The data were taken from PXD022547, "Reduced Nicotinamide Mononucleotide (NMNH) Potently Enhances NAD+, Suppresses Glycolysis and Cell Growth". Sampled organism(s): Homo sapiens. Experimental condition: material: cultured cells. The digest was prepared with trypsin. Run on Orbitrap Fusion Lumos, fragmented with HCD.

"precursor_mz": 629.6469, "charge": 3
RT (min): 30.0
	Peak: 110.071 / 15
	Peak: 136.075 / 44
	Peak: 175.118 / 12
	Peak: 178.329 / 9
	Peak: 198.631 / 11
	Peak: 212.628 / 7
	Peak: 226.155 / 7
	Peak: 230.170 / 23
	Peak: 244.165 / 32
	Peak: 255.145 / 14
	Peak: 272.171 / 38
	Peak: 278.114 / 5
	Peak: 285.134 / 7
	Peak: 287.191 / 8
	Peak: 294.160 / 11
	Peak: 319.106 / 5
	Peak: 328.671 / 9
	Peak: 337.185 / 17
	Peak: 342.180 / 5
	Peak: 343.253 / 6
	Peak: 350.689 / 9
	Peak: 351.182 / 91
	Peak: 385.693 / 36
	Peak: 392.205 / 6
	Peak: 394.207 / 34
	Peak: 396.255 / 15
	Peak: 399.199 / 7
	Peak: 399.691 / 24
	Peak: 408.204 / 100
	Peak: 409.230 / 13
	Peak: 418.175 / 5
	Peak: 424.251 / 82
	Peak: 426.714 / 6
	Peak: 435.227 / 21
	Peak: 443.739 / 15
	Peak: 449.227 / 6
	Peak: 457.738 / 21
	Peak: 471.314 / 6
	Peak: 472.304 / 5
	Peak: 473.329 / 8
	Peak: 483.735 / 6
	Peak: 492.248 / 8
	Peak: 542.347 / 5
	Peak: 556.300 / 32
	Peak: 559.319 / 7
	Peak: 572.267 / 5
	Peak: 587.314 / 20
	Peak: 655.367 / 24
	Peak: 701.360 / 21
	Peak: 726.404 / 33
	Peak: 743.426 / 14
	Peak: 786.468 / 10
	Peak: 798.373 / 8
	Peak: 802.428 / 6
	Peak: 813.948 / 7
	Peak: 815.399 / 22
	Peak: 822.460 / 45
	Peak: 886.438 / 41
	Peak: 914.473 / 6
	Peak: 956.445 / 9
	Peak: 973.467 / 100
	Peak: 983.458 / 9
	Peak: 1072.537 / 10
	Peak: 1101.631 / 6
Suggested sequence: (+229.16)-GHYNNVSC(+57.02)AVFHPR
Posterior probability: 0.99
Other contenders: none
Theoretical neutral mass: 1885.9209 Da
Error: -1.1 ppm
Share of listed intensity explained: 73%
Source protein: Coatomer subunit alpha (COPA, P53621)
Position in protein: 247-260
Protein's organism: Homo sapiens
Precursor neutral mass: 1885.919 Da
Fragment annotation:
110.07	H immonium
136.08	Y immonium
175.12	y1+
212.63	b2++
230.17	intact tag
255.15	y2-NH3+
272.17	y2+
278.11	internal-YN
285.13	internal-FH
287.19	b1+
294.16	b3++
319.11	internal-SC(+57.02)A
342.18	b4-H2O++
351.18	b4++
392.21	y3-NH3+
396.26	a2+
399.20	b5-H2O++
399.69	b5-NH3++
408.20	b5++
409.23	y3+
418.18	internal-VSC(+57.02)A
424.25	b2+
449.23	b6-NH3++
457.74	b6++
492.25	b7-H2O++
556.30	y4+
559.32	a3+
572.27	b8-H2O++
587.31	b3+
655.37	y5+
701.36	b4+
726.40	y6+
798.37	b5-NH3+
815.40	b5+
886.44	y7+
914.47	b6+
956.45	y8-NH3+
973.47	y8+
1072.54	y9+